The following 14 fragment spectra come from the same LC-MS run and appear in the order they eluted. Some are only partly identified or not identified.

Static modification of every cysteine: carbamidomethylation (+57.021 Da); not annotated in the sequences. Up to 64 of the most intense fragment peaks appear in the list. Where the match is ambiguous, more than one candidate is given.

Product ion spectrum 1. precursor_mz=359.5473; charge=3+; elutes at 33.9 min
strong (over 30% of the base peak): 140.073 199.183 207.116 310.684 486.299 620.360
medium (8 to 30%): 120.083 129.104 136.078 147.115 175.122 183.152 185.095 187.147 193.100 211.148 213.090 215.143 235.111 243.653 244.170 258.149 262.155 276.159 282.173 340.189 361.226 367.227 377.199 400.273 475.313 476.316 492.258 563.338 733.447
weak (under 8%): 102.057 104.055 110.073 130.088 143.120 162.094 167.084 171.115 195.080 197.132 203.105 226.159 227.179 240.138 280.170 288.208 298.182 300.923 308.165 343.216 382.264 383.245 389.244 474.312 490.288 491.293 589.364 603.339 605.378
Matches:
1. ETIIGYRPK	0.99
Formula: C49H81N13O14; Error: +16.2 ppm; Bonds covered: 6 of 8; Measured neutral mass: 1075.620 Da
Marked peaks:
147.12 → y1
244.17 → y2
400.27 → y3
563.34 → y4
282.17 → y4 2+
620.36 → y5
310.68 → y5 2+
733.45 → y6
367.23 → y6 2+
129.10 → y1-H2O
130.09 → y1-NH3
226.16 → y2-H2O
382.26 → y3-H2O
383.25 → y3-NH3
603.34 → y5-NH3
213.09 → b2-H2O
102.06 → a1
203.11 → a2
377.20 → int GYR
490.29 → int IGYR
136.08 → imm Y

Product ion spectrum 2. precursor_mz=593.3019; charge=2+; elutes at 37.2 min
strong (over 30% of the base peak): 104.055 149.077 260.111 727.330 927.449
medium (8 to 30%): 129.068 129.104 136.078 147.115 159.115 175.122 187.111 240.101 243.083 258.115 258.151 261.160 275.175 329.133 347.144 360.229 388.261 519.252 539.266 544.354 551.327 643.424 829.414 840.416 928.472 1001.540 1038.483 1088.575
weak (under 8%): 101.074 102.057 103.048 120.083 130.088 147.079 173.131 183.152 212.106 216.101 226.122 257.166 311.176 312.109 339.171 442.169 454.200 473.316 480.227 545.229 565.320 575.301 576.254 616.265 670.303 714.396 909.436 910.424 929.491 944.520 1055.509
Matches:
1. EQVDYYIQK	0.99
Formula: C54H80N12O18; Error: +15.1 ppm; Bonds covered: 7 of 8; Measured neutral mass: 1184.589 Da
Marked peaks:
147.12 → y1
275.18 → y2
388.26 → y3
551.33 → y4
714.40 → y5
829.41 → y6
258.12 → b2
129.10 → y1-H2O
130.09 → y1-NH3
257.17 → y2-H2O
258.15 → y2-NH3
240.10 → b2-H2O
339.17 → b3-H2O
454.20 → b4-H2O
102.06 → a1
136.08 → imm Y
Likely co-fragmented peptide: MQSIGMNSYR (2+), giving y1 175.12, b2 260.11, b3 347.14, y4 539.27, y5 670.30, y6 727.33, y7 840.42, y8 927.45, y9 1055.51

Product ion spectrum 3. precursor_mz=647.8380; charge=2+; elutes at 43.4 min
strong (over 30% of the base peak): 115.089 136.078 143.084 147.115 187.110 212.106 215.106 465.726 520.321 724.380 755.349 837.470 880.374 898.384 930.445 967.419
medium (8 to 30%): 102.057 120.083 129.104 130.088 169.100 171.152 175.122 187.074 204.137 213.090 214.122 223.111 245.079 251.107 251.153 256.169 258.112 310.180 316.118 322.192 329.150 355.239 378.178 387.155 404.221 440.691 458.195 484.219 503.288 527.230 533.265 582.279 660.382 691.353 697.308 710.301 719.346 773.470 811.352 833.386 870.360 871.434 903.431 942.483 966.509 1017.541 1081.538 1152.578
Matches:
1. YSEAELVDIQK	0.55
Measured neutral mass: 1293.661 Da
Marked peaks:
147.12 → y1
503.29 → y4
251.11 → b2
130.09 → y1-NH3
223.11 → a2
136.08 → imm Y

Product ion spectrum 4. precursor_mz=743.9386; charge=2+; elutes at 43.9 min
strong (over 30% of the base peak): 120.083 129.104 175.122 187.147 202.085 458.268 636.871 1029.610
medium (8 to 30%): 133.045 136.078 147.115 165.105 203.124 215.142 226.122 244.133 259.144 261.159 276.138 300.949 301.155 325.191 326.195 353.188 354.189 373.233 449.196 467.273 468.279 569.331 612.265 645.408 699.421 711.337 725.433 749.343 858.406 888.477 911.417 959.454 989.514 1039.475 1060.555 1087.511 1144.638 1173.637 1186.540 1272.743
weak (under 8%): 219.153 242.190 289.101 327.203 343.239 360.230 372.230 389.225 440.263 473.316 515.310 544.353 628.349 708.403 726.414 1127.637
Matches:
1. TLKDPSSITALVNK	0.99
Formula: C65H115N17O22; Error: +15.0 ppm; Bonds covered: 9 of 13; Measured neutral mass: 1485.863 Da
Marked peaks:
147.12 → y1
261.16 → y2
360.23 → y3
473.32 → y4
544.35 → y5
645.41 → y6
1029.61 → y10
515.31 → y10 2+
1144.64 → y11
1272.74 → y12
636.87 → y12 2+
215.14 → b2
343.24 → b3
458.27 → b4
129.10 → y1-H2O
244.13 → y2-NH3
187.15 → a2

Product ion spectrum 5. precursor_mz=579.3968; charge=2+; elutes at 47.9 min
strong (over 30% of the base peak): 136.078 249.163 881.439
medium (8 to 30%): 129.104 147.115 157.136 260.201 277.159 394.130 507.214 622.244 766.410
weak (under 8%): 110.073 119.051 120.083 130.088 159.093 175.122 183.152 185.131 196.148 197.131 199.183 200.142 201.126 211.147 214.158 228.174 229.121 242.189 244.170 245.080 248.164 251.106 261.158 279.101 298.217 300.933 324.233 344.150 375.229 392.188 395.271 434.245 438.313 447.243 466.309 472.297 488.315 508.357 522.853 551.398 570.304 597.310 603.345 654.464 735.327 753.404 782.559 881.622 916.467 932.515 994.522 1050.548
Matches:
1. IYVKPILALK	0.98
Formula: C58H100N12O12; Error: +17.8 ppm; Bonds covered: 6 of 9; Measured neutral mass: 1156.779 Da
Marked peaks:
147.12 → y1
260.20 → y2
654.46 → y6
782.56 → y7
522.85 → y9 2+
277.16 → b2
129.10 → y1-H2O
130.09 → y1-NH3
242.19 → y2-H2O
249.16 → a2
157.14 → int LA-CO
183.15 → int PI-CO
185.13 → int LA
211.15 → int PI
228.17 → int VK
298.22 → int ILA
324.23 → int PIL
395.27 → int PILA
438.31 → int VKPI
508.36 → int PILAL
136.08 → imm Y
Likely co-fragmented peptide: YIDYDLDIK (2+), giving y3 375.23, b3 392.19, y4 488.32, y5 603.35, y6 766.41, y7 881.44, y8 994.52

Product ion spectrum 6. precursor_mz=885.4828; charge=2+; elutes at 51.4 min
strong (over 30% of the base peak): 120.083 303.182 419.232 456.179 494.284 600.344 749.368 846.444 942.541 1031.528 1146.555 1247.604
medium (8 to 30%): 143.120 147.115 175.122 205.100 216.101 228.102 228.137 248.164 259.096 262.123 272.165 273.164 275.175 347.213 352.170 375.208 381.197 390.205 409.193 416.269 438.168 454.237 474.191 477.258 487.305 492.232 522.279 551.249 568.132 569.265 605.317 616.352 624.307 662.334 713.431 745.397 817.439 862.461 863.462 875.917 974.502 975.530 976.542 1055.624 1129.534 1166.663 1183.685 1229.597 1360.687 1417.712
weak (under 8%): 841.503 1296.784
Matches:
1. EENTIQLTQLPIDQK	0.99
Formula: C76H128N20O28; Error: +17.1 ppm; Bonds covered: 10 of 14; Measured neutral mass: 1768.951 Da
Marked peaks:
147.12 → y1
275.18 → y2
390.21 → y3
600.34 → y5
713.43 → y6
942.54 → y8
1055.62 → y9
1183.69 → y10
1296.78 → y11
259.10 → b2
474.19 → b4
1166.66 → y10-NH3
456.18 → b4-H2O
569.27 → b5-H2O
454.24 → int PIDQ

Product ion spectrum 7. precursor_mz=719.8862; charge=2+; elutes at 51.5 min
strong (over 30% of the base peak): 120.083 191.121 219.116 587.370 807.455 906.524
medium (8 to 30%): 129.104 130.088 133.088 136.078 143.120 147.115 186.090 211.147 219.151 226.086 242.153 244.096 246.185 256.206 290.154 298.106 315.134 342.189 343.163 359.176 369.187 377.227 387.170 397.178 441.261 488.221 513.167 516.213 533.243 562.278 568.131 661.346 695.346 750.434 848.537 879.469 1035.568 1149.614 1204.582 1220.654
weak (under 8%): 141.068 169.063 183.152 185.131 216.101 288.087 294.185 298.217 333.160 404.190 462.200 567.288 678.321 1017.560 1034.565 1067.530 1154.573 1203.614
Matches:
1. AFANEVGYPIMVK	0.99
Formula: C67H103N15O18S; Error: +17.5 ppm; Bonds covered: 10 of 12; Measured neutral mass: 1437.758 Da
Marked peaks:
147.12 → y1
246.19 → y2
377.23 → y3
587.37 → y5
750.43 → y6
807.46 → y7
906.52 → y8
1035.57 → y9
1149.61 → y10
1220.65 → y11
219.12 → b2
290.15 → b3
533.24 → b5
129.10 → y1-H2O
130.09 → y1-NH3
1017.56 → y9-H2O
1203.61 → y11-NH3
387.17 → b4-NH3
516.21 → b5-NH3
191.12 → a2
183.15 → int PI-CO
186.09 → int AN
211.15 → int PI
216.10 → int NE-CO
226.09 → int NE-H2O
244.10 → int NE
315.13 → int ANE
333.16 → int FAN
342.19 → int PIM
343.16 → int NEV
441.26 → int PIMV
120.08 → imm F
136.08 → imm Y

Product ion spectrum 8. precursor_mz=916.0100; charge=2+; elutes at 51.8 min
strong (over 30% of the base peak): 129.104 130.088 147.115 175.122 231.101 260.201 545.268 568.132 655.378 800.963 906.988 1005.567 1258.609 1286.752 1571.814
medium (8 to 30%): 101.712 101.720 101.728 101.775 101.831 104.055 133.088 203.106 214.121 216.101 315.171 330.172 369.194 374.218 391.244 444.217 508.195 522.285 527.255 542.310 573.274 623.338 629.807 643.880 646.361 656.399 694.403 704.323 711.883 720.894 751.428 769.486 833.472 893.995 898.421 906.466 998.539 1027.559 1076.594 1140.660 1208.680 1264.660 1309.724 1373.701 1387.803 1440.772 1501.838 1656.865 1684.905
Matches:
1. TEVNTPLSRPITMMIK	0.99
Formula: C79H139N21O24S2; Error: +17.0 ppm; Bonds covered: 10 of 15; Measured neutral mass: 1830.005 Da
Marked peaks:
147.12 → y1
260.20 → y2
391.24 → y3
522.29 → y4
623.34 → y5
833.47 → y7
1286.75 → y11
643.88 → y11 2+
1387.80 → y12
694.40 → y12 2+
1501.84 → y13
751.43 → y13 2+
800.96 → y14 2+
231.10 → b2
330.17 → b3
444.22 → b4
545.27 → b5
998.54 → b9
1208.68 → b11
1309.72 → b12
655.38 → b12 2+
1440.77 → b13
720.89 → b13 2+
1571.81 → b14
1684.91 → b15
129.10 → y1-H2O
130.09 → y1-NH3
374.22 → y3-NH3
527.26 → b5-H2O
646.36 → b12-H2O 2+
711.88 → b13-H2O 2+
203.11 → a2
214.12 → int VN
216.10 → int NT
315.17 → int VNT
104.06 → imm M

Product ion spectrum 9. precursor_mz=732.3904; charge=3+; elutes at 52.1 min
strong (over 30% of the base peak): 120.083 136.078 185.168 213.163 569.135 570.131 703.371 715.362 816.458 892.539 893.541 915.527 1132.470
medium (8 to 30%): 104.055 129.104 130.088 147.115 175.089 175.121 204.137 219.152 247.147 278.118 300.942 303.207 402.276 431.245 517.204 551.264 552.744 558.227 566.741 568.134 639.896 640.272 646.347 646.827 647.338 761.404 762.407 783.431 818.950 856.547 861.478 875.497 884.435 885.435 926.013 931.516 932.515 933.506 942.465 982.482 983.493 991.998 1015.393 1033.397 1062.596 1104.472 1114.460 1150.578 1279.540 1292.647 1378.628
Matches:
1. VIVGTGTQFPNVCFIDKDGK	0.90
Formula: C98H155N25O30S; Error: +18.3 ppm; Bonds covered: 6 of 19; Measured neutral mass: 2194.149 Da
Marked peaks:
147.12 → y1
204.14 → y2
982.48 → y8
1292.65 → y11
646.83 → y11 2+
942.47 → y17 2+
992.00 → y18 2+
213.16 → b2
129.10 → y1-H2O
130.09 → y1-NH3
983.49 → y18-NH3 2+
185.17 → a2
120.08 → imm F
Likely co-fragmented peptide: EEMERDENVFVLGEDVGVK (3+), giving y3 303.21, y4 402.28, y6 646.35, y7 703.37, y8 816.46, y9 915.53, b8 1033.40, y10 1062.60, b9 1132.47, b10 1279.54

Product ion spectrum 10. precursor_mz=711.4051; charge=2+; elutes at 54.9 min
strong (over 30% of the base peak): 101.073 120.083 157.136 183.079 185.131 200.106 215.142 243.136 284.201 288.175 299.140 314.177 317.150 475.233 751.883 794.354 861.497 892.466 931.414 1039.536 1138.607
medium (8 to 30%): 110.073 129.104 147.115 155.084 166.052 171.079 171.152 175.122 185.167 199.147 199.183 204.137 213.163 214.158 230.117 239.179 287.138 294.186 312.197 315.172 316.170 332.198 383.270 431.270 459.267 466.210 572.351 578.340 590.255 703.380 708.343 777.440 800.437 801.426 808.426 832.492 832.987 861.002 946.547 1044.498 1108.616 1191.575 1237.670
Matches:
1. AIVVFDAQFVQGK	0.99
Formula: C67H104N16O18; Error: +17.0 ppm; Bonds covered: 10 of 12; Measured neutral mass: 1420.796 Da
Marked peaks:
147.12 → y1
204.14 → y2
332.20 → y3
431.27 → y4
578.34 → y5
777.44 → y7
892.47 → y8
1039.54 → y9
1138.61 → y10
1237.67 → y11
185.13 → b2
284.20 → b3
383.27 → b4
129.10 → y1-H2O
315.17 → y3-NH3
157.14 → a2
101.07 → imm Q
120.08 → imm F

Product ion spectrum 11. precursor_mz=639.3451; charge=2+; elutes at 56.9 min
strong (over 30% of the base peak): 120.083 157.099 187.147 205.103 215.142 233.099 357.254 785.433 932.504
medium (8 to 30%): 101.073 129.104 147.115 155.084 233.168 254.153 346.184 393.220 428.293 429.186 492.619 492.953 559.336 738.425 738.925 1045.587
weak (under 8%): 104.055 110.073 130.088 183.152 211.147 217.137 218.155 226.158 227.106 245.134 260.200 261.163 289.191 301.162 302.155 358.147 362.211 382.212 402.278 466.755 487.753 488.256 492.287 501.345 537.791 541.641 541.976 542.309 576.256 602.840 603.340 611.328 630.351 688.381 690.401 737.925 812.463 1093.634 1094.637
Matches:
1. TMIFPEMAPLK	0.99
Formula: C59H96N12O15S2; Error: +15.4 ppm; Bonds covered: 9 of 10; Measured neutral mass: 1276.676 Da
Marked peaks:
147.12 → y1
260.20 → y2
357.25 → y3
428.29 → y4
559.34 → y5
688.38 → y6
785.43 → y7
393.22 → y7 2+
932.50 → y8
466.76 → y8 2+
1045.59 → y9
233.10 → b2
346.18 → b3
129.10 → y1-H2O
130.09 → y1-NH3
542.31 → y5-NH3
205.10 → a2
183.15 → int PL-CO
211.15 → int PL
227.11 → int PE
233.17 → int IF-CO
245.13 → int MI
261.16 → int IF
358.15 → int PEM
429.19 → int PEMA
104.06 → imm M
120.08 → imm F

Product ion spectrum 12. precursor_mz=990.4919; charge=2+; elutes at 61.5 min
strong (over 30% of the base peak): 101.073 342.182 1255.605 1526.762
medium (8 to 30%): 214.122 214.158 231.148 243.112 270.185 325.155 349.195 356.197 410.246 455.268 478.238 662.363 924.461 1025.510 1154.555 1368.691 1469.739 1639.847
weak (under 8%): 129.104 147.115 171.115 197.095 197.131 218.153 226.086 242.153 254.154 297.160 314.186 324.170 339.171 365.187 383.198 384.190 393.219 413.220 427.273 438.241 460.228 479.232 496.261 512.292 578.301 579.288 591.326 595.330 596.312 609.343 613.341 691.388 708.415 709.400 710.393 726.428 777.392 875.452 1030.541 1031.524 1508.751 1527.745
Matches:
1. MAENLYDIANNLESNLR	0.60
2. VNQAVSNM[Oxidation]EAQQEQMKK at M+1	0.10
Different peptides fit this precursor.
Measured neutral mass: 1978.969 Da
Marked peaks (best match):
1030.54 → y9

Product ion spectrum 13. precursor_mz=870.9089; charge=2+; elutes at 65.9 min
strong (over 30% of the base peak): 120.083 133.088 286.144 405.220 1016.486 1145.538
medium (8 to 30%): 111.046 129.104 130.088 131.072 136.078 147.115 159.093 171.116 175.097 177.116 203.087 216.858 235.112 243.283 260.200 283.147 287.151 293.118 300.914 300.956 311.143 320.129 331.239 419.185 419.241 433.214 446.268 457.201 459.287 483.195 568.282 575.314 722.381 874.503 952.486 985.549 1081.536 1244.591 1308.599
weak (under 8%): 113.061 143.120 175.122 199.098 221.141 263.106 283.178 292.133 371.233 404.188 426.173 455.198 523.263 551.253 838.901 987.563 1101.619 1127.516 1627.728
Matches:
1. LGDFYEM[Oxidation]FFEDALK	0.99
Formula: C82H113N15O25S; Error: +16.1 ppm; Bonds covered: 12 of 13; Measured neutral mass: 1739.803 Da
Marked peaks:
147.12 → y1
260.20 → y2
331.24 → y3
446.27 → y4
575.31 → y5
722.38 → y6
1016.49 → y8
1145.54 → y9
1308.60 → y10
1627.73 → y13
171.12 → b2
286.14 → b3
433.21 → b4
129.10 → y1-H2O
130.09 → y1-NH3
952.49 → y8-CH4SO
1081.54 → y9-CH4SO
1127.52 → y9-H2O
143.12 → a2
405.22 → a4
235.11 → int DF-CO
263.11 → int DF
283.15 → int FY-CO
293.12 → int YE
311.14 → int FY
320.13 → int GDF
426.17 → int DFY
483.20 → int GDFY
120.08 → imm F
136.08 → imm Y

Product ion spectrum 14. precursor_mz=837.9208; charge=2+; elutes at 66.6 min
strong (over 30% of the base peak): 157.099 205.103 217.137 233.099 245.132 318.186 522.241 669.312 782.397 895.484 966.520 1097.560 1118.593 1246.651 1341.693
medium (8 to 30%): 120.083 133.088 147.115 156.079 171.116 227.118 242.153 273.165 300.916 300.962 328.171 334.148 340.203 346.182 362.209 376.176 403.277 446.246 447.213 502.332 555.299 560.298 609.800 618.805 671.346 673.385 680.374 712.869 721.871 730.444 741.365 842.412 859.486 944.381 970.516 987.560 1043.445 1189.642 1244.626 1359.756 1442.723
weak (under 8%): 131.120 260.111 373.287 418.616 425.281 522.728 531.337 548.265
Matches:
1. TMTPFMALIFCNTK	0.99
Formula: C75H119N17O20S3; Error: +17.4 ppm; Bonds covered: 11 of 13; Measured neutral mass: 1673.827 Da
Marked peaks:
147.12 → y1
362.21 → y3
522.24 → y4
669.31 → y5
782.40 → y6
895.48 → y7
966.52 → y8
1097.56 → y9
1244.63 → y10
1341.69 → y11
671.35 → y11 2+
721.87 → y12 2+
233.10 → b2
334.15 → b3
712.87 → y12-H2O 2+
205.10 → a2
217.14 → int PF-CO
245.13 → int PF
328.17 → int TPF-H2O
346.18 → int TPF
376.18 → int PFM
447.21 → int PFMA
560.30 → int PFMAL
673.39 → int PFMALI
120.08 → imm F

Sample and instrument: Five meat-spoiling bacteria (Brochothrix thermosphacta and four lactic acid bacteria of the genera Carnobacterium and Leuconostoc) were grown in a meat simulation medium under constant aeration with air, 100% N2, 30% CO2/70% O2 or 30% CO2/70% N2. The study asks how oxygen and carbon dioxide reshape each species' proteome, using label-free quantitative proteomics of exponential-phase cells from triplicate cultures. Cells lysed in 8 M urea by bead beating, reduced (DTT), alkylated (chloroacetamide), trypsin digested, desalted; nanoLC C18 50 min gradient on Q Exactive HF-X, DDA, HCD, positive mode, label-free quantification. Conditions of this sample: material: bacterial cells; medium: meat simulation medium; time: exponential growth phase. Peptides were generated by digestion with trypsin. The spectra come from Q Exactive HF-X, and fragmentation was by HCD.